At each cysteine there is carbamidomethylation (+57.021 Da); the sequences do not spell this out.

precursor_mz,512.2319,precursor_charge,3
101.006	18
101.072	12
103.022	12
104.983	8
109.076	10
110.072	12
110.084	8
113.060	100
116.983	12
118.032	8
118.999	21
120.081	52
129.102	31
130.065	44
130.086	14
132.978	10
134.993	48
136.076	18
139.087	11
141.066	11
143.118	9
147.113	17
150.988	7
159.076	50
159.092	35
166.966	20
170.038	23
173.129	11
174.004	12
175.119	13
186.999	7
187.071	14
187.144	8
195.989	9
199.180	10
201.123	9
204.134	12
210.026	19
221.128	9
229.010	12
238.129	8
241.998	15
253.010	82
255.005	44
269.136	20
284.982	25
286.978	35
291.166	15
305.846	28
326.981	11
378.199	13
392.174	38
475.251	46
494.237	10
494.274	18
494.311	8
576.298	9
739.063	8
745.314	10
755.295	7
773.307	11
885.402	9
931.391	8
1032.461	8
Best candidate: unknown

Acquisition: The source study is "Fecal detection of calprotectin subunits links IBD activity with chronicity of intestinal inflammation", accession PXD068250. Derived from Homo sapiens. Proteins were cut into peptides with trypsin. MS2 spectra: HCD, acquired on Orbitrap Eclipse.